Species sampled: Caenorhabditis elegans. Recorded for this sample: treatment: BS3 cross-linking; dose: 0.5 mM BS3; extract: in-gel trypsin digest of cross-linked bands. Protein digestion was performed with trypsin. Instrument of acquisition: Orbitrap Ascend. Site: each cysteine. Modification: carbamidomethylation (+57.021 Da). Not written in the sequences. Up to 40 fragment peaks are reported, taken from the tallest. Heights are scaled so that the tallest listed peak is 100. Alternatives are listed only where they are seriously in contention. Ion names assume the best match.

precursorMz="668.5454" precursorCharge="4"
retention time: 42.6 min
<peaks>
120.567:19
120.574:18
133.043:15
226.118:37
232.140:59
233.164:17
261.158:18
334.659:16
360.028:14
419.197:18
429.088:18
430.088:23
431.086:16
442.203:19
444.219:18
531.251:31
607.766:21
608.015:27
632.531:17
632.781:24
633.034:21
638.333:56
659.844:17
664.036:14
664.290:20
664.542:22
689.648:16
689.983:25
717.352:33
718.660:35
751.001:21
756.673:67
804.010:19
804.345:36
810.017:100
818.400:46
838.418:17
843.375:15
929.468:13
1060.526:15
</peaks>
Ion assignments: {"232.140": "y2 +GR", "444.219": "y4 +PD", "531.251": "y5 +S", "334.659": "y6++ +H", "838.418": "y8 +GI", "689.648": "y18+++", "718.660": "y19+++ +S", "756.673": "y20+++ +N", "810.017": "y21+++ +C", "607.766": "y21++++", "632.531": "y22++++ +V", "226.118": "b3-H2O", "664.036": "precursor-H2O++++", "664.290": "precursor-NH3++++", "133.043": "imm. C(cam)", "608.015": "y21++++ 13C", "632.781": "y22++++ 13C", "633.034": "y22++++ 13C2", "664.542": "precursor-NH3++++ 13C", "689.983": "y18+++ 13C"}
Interpretation: GSVCNSSNSFH[Oxidation]SLNYYGIHSPDGR
Assignment confidence: 0.30
Measured neutral mass: 2670.152 Da